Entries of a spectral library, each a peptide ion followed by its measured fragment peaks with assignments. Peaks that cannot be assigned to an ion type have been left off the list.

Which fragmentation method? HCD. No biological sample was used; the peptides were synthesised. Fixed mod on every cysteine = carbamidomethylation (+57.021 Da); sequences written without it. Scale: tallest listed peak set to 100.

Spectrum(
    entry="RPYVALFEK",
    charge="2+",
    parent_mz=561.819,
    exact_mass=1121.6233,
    mz=np.array([112.087,120.081,129.102,130.086,147.113,249.124,254.161,258.145,261.160,276.156,277.118,294.169,350.710,390.204,405.213,417.226,423.224,483.767,488.299,488.766,516.292,536.307,544.310,552.815,553.312,559.339,587.331,607.346,672.421,683.389,700.415,706.416,819.488,830.459,847.484,869.472,948.533,958.518,959.499,966.531,976.526]),
    intensity=np.array([1,37,45,29,87,2,6,42,2,56,11,2,10,2,2,2,37,4,3,5,10,8,3,78,84,1,29,7,9,2,87,2,14,3,86,3,11,2,4,21,100]),
    ann=["Imm-R-NH3","Imm-F","y1-H2O","y1-NH3","y1","FE-CO internal","b2","y2-H2O","LF internal","y2","FE internal","b5^2","b6^2","LFE internal","y3-H2O","b3","y3","y8^2","a4","b8^2","b4","y4","PYVAL internal","p-H2O^2","p-NH3^2","a5","b5","y5","a6","b6-NH3","b6","y6","a7","b7-NH3","b7","y7","a8","b8-H2O","b8-NH3","y8","b8"]
)
Confidence in the match: 99%

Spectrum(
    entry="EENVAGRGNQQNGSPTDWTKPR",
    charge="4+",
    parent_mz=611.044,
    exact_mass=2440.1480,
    mz=np.array([186.124,214.118,231.097,241.082,259.092,272.172,344.200,355.124,373.135,400.266,444.207,454.192,472.202,500.763,501.314,519.240,525.230,544.282,572.791,606.543,606.790,629.811,633.645,657.324,684.835,685.329,687.394,690.347,693.841,728.360,909.414,985.480,1000.519]),
    intensity=np.array([9,3,8,8,12,5,3,31,7,3,3,20,5,29,3,3,6,7,17,4,14,23,38,100,3,6,4,15,9,29,4,3,15]),
    ann=["NV-CO internal","NV internal","a2","b2-H2O","b2","y2","y5^2","b3-H2O","b3","y3","a4","b4-H2O","b4","y8^2","y4","b10-H2O^2","b5-H2O","y9^2","y10^2","p-H2O^4","p-NH3^4","y11^2","y17^3","y18^3","y12-H2O^2","y12-NH3^2","y5","y19^3","y12^2","y20^3","b9-H2O","y18^2","y8"]
)
Confidence in the match: 99%

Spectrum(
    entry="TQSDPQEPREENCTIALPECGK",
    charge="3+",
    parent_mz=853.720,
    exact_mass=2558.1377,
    mz=np.array([202.118,204.134,212.103,213.087,226.119,230.113,317.145,355.161,364.164,387.133,414.161,415.144,432.172,572.253,590.260,657.283,703.344,768.319,774.381,786.325,827.835,836.846,847.715,878.899,884.386,887.409,893.386,919.902,928.906,951.937,985.451,988.513,1015.969,1055.485,1055.984,1064.493,1122.005,1148.541,1156.515,1157.016,1165.523]),
    intensity=np.array([5,1,3,2,2,57,7,6,8,2,6,3,18,2,54,2,13,3,25,12,2,4,12,2,3,35,4,2,5,8,3,5,4,3,4,100,13,2,3,4,65]),
    ann=["a2","y2","b2-H2O","b2-NH3","PQ internal","b2","b3","PQE internal","y3","PEC internal","b4-H2O","b4-NH3","b4","y5-H2O","y5","b6","y6","b7-H2O","y7","b7","b14-H2O^2","b14^2","p-H2O^3","y15-NH3^2","b15-H2O^2","y15^2","b15^2","b16-H2O^2","b16^2","y16^2","b17^2","y9","y17^2","y18-H2O^2","y18-NH3^2","y18^2","y19^2","y10","y20-H2O^2","y20-NH3^2","y20^2"]
)
Confidence in the match: 99%

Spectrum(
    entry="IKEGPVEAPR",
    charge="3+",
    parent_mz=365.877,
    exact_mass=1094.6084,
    mz=np.array([136.590,155.082,172.108,175.119,187.071,227.624,242.186,254.149,255.145,263.155,272.172,312.689,315.166,334.690,343.209,377.211,383.192,397.208,412.219,428.250,454.241,472.251,482.764,491.769,525.303,571.320,596.377,624.372,668.376,725.394,753.415,854.437]),
    intensity=np.array([5,2,2,9,1,3,3,3,7,12,27,2,1,5,45,2,2,6,4,5,15,100,9,53,3,11,1,6,1,5,3,4]),
    ann=["y2^2","GP internal","y3^2","y1","EG internal","y4-H2O^2","b2","b5-H2O^2","y2-NH3","b5^2","y2","b6^2","KEG internal","y6^2","y3","b7^2","EGPV internal","PVEA internal","KEGP internal","b4","y4-H2O","y4","y9-H2O^2","y9^2","b5","y5","a6","b6","y6","y7","b7","y8"]
)
Confidence in the match: 99%